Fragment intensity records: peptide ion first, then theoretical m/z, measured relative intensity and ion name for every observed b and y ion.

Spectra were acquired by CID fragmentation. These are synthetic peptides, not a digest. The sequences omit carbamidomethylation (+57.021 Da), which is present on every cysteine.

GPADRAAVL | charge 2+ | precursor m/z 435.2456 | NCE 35
132.102  13 y(1), 155.081  3 b(2)
226.119  3 b(3), 231.170  20 y(2)
249.127  1 b(5)^2+, 265.176  1 y(5)^2+
284.646  1 b(6)^2+, 302.207  1 y(3)
320.164  11 b(7)^2+, 341.146  5 b(4)
358.208  3 y(7)^2+, 369.698  100 b(8)^2+
373.245  1 y(4), 406.735  4 y(8)^2+
497.247  6 b(5), 529.346  4 y(5)
568.284  6 b(6), 639.321  41 b(7)
644.373  8 y(6), 715.410  10 y(7)
738.389  76 b(8), 812.462  1 y(8)

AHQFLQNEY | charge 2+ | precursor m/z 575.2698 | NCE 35
182.081  9 y(1), 209.103  2 b(2)
299.161  1 b(5)^2+, 311.124  3 y(2)
337.162  3 b(3), 363.190  1 b(6)^2+
420.212  3 b(7)^2+, 425.167  18 y(3)
484.733  100 b(8)^2+, 553.225  24 y(4)
597.314  33 b(5), 666.309  5 y(5)
725.373  48 b(6), 813.378  1 y(6)
839.416  14 b(7), 941.436  1 y(7)
968.458  32 b(8)

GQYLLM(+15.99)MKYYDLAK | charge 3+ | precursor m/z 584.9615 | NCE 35
186.087  4 b(2), 218.150  1 y(2)
223.634  1 y(4)^2+, 305.166  1 y(5)^2+
331.234  1 y(3), 349.151  3 b(3)
386.697  1 y(6)^2+, 446.261  1 y(4)
450.745  1 y(7)^2+, 462.235  2 b(4)
491.248  1 b(8)^2+, 516.265  1 y(8)^2+
575.319  4 b(5), 589.783  1 y(9)^2+
609.324  2 y(5), 646.325  7 y(10)^2+
702.867  22 y(11)^2+, 711.825  1 b(11)^2+
722.354  1 b(6), 772.388  2 y(6)
784.399  100 y(12)^2+, 803.886  1 b(13)^2+
848.428  1 y(13)^2+, 853.395  1 b(7)
900.483  1 y(7), 981.490  1 b(8)
1031.523  1 y(8), 1144.553  1 b(9)
1178.558  1 y(9), 1404.727  1 y(11)
1422.643  1 b(11)

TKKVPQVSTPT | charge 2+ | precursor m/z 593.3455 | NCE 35
217.118  32 y(2), 230.150  11 b(2)
318.166  4 y(3), 358.245  10 b(3)
391.250  1 b(7)^2+, 405.198  3 y(4)
457.313  63 b(4), 485.290  11 b(9)^2+
504.266  9 y(5), 533.816  13 b(10)^2+
542.822  4 y(10)^2+, 554.366  8 b(5)
632.325  2 y(6), 682.425  6 b(6)
729.378  100 y(7), 781.493  16 b(7)
828.446  13 y(8), 868.525  6 b(8)
956.541  26 y(9), 969.573  58 b(9)

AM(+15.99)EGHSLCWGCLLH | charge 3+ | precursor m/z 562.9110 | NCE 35
219.080  6 b(2), 269.161  4 y(2)
271.605  3 b(5)^2+, 271.641  3 y(4)^2+
300.152  3 y(5)^2+, 315.121  1 b(6)^2+
348.122  6 b(3), 371.663  10 b(7)^2+
382.245  6 y(3), 393.192  22 y(6)^2+
405.144  3 b(4), 451.678  43 b(8)^2+
473.207  32 y(7)^2+, 529.749  13 y(8)^2+
542.203  40 b(5), 542.276  40 y(4)
544.718  69 b(9)^2+, 573.229  5 b(10)^2+
573.265  5 y(9)^2+, 599.297  73 y(5)
629.235  2 b(6), 641.795  4 y(10)^2+
653.244  7 b(11)^2+, 670.305  19 y(11)^2+
709.786  12 b(12)^2+, 734.827  100 y(12)^2+
742.319  19 b(7), 766.328  9 b(13)^2+
785.376  70 y(6), 808.344  8 y(13)^2+
902.349  25 b(8), 945.407  15 y(7)
1058.491  1 y(8), 1088.429  2 b(9)
1145.450  3 b(10), 1145.523  3 y(9)

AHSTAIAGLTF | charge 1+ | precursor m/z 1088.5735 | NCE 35
380.218  1 y(3), 397.183  1 b(4)
437.239  1 y(4), 468.220  5 b(5)
508.277  1 y(5), 581.304  26 b(6)
621.361  2 y(6), 652.341  25 b(7)
692.398  1 y(7), 709.363  23 b(8)
793.445  2 y(8), 822.447  100 b(9)
880.477  3 y(9), 923.495  67 b(10)
1017.536  1 y(10)

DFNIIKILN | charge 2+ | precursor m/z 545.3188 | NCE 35
244.166  1 y(4)^2+, 246.145  5 y(2)
263.103  14 b(2), 357.250  1 y(6)^2+
359.229  7 y(3), 366.208  1 b(6)^2+
377.146  24 b(3), 414.271  6 y(7)^2+
422.750  4 b(7)^2+, 479.292  30 b(8)^2+
487.324  30 y(4), 490.230  72 b(4)
600.408  100 y(5), 603.314  30 b(5)
713.492  14 y(6), 731.409  5 b(6)
827.535  23 y(7), 844.493  30 b(7)
957.577  61 b(8)

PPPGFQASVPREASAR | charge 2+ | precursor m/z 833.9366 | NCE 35
246.156  1 y(2), 292.166  1 b(3)
333.188  2 y(3), 349.187  1 b(4)
404.225  12 y(4), 443.249  2 y(8)^2+
496.255  3 b(5), 522.283  1 y(10)^2+
533.268  5 y(5), 586.313  3 y(11)^2+
624.314  4 b(6), 632.328  1 b(12)^2+
659.847  6 y(12)^2+, 688.357  5 y(13)^2+
689.369  3 y(6), 695.351  6 b(7)
711.362  6 b(14)^2+, 736.884  62 y(14)^2+
746.881  7 b(15)^2+, 782.383  2 b(8)
785.410  100 y(15)^2+, 786.422  17 y(7)
881.452  5 b(9), 885.490  2 y(8)
972.522  4 y(9), 978.504  1 b(10)
1043.559  4 y(10), 1134.605  4 b(11)
1171.618  3 y(11), 1263.648  18 b(12)
1318.686  2 y(12), 1334.685  1 b(13)
1375.708  1 y(13), 1421.717  1 b(14)
1472.760  12 y(14), 1492.754  13 b(15)
1569.813  1 y(15)

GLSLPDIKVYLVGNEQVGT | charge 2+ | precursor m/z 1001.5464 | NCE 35
371.229  2 b(4), 404.214  2 y(4)
462.282  1 b(9)^2+, 468.282  1 b(5)
533.257  2 y(5), 583.309  3 b(6)
600.355  1 b(11)^2+, 647.299  1 y(6)
649.890  1 b(12)^2+, 678.400  6 b(13)^2+
696.393  8 b(7), 704.321  29 y(7)
710.396  1 y(13)^2+, 735.422  3 b(14)^2+
799.943  3 b(15)^2+, 803.389  21 y(8)
816.436  24 y(15)^2+, 824.488  4 b(8)
863.972  19 b(16)^2+, 872.978  12 y(16)^2+
916.473  27 y(9), 916.494  27 y(17)^2+
923.556  22 b(9), 942.017  13 b(18)^2+
1079.537  15 y(10), 1086.619  25 b(10)
1178.605  4 y(11), 1199.703  30 b(11)
1298.772  100 b(12), 1306.700  11 y(12)
1355.793  8 b(13), 1419.784  9 y(13)
1469.836  4 b(14), 1534.811  1 y(14)
1598.879  8 b(15), 1631.864  18 y(15)
1726.937  3 b(16), 1744.948  1 y(16)
1826.006  1 b(17), 1831.980  1 y(17)

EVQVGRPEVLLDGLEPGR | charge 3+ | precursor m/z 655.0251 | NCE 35
229.118  3 b(2), 232.140  1 y(2)
286.164  3 y(5)^2+, 314.674  2 y(6)^2+
329.193  57 y(3), 335.188  1 b(6)^2+
357.177  4 b(3), 372.188  2 y(7)^2+
428.730  5 y(8)^2+, 448.235  1 b(8)^2+
456.245  5 b(4), 458.236  59 y(4)
485.272  3 y(9)^2+, 497.769  5 b(9)^2+
513.267  1 b(5), 554.311  25 b(10)^2+
571.320  19 y(5), 610.854  40 b(11)^2+
628.341  47 y(6), 647.854  2 y(12)^2+
668.367  21 b(12)^2+, 669.368  5 b(6)
696.878  34 b(13)^2+, 725.904  16 y(13)^2+
743.368  71 y(7), 753.420  61 b(14)^2+
754.415  49 y(14)^2+, 766.421  1 b(7)
803.949  31 y(15)^2+, 817.941  100 b(15)^2+
856.452  21 y(8), 866.467  2 b(16)^2+
867.979  36 y(16)^2+, 894.978  3 b(17)^2+
895.463  3 b(8), 917.513  2 y(17)^2+
969.536  5 y(9), 994.532  5 b(9)
1068.605  1 y(10), 1107.616  6 b(10)
1197.647  1 y(11), 1220.700  2 b(11)
1294.700  1 y(12), 1335.727  1 b(12)
1392.748  1 b(13), 1505.832  1 b(14)
1634.875  1 b(15)

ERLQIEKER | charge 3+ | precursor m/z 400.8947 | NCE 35
143.579  1 b(2)^2+, 152.584  1 y(2)^2+
175.119  23 y(1), 200.121  2 b(3)^2+
264.150  12 b(4)^2+, 281.153  4 y(4)^2+
286.151  13 b(2), 304.162  38 y(2)
320.692  3 b(5)^2+, 385.214  2 b(6)^2+
399.235  1 b(3), 401.725  1 y(6)^2+
432.257  100 y(3), 449.261  2 b(7)^2+
513.783  13 b(8)^2+, 527.294  81 b(4)
536.317  4 y(8)^2+, 561.299  80 y(4)
640.378  31 b(5), 674.383  20 y(5)
769.420  14 b(6), 802.442  1 y(6)
897.515  1 b(7), 915.526  1 y(7)

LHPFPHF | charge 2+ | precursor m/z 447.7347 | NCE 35
166.086  4 y(1), 248.139  1 b(4)^2+
251.150  64 b(2), 274.137  1 y(4)^2+
296.666  1 b(5)^2+, 303.145  1 y(2)
322.663  1 y(5)^2+, 348.203  1 b(3)
365.195  8 b(6)^2+, 391.193  5 y(6)^2+
400.198  5 y(3), 495.271  1 b(4)
547.266  1 y(4), 592.324  1 b(5)
644.319  100 y(5), 729.383  1 b(6)
781.378  1 y(6)

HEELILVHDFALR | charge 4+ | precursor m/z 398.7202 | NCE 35
134.058  1 b(2)^2+, 175.119  1 y(1)
180.124  1 y(3)^2+, 198.579  1 b(3)^2+
253.470  1 y(6)^3+, 255.121  2 b(4)^2+
267.109  1 b(2), 286.492  2 y(7)^3+
288.203  1 y(2), 311.663  22 b(5)^2+
324.187  23 y(8)^3+, 324.515  23 b(8)^3+
359.240  1 y(3), 361.882  18 y(9)^3+
362.857  2 b(9)^3+, 368.205  7 b(6)^2+
379.701  4 y(6)^2+, 396.151  1 b(3)
399.577  1 y(10)^3+, 417.740  1 b(7)^2+
429.235  23 y(7)^2+, 435.559  1 b(11)^3+
442.591  1 y(11)^3+, 473.254  1 b(12)^3+
485.605  100 y(12)^3+, 485.777  100 y(8)^2+
486.269  81 b(8)^2+, 506.309  1 y(4)
509.235  50 b(4), 542.319  11 y(9)^2+
543.783  1 b(9)^2+, 598.861  1 y(10)^2+
617.317  1 b(10)^2+, 621.336  1 y(5)
622.320  14 b(5), 663.382  1 y(11)^2+
709.377  1 b(12)^2+, 727.904  1 y(12)^2+
735.404  1 b(6), 758.394  1 y(6)
834.472  1 b(7)

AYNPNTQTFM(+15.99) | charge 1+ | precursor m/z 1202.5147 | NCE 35
349.151  1 b(3), 414.169  2 y(3)
446.203  1 b(4), 542.228  10 y(4)
560.246  1 b(5), 643.276  10 y(5)
661.294  6 b(6), 757.319  3 y(6)
789.353  21 b(7), 854.371  100 y(7)
890.400  15 b(8), 968.414  42 y(8)
1037.469  37 b(9), 1131.478  1 y(9)